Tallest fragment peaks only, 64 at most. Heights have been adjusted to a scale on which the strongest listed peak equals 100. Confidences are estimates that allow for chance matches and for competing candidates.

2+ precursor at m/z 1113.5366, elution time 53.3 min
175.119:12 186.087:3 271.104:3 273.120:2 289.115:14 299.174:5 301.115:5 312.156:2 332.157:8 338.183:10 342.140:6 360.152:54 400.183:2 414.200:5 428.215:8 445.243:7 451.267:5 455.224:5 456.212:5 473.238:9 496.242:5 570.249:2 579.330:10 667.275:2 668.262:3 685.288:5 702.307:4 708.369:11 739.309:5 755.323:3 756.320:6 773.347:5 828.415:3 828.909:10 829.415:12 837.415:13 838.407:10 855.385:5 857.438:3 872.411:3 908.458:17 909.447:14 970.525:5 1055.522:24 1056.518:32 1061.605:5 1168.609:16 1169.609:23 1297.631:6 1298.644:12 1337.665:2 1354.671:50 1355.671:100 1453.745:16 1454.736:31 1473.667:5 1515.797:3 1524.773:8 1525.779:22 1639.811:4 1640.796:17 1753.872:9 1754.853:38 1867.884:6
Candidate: no reliable match
Observed mass: 2225.059 Da

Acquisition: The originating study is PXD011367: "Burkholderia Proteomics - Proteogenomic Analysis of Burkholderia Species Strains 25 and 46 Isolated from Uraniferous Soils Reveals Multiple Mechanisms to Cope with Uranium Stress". The sample derives from Burkholderia sp. H5.7(2011). The sample: strain: SRS-46; genome: SAMN08567954; material: cells; treatment: untreated (no uranium); dose: 0 µM uranium; time: 1 day; medium: 4 M medium with 0.04% yeast extract. Proteins were cut into peptides with trypsin. Instrument used: Q Exactive.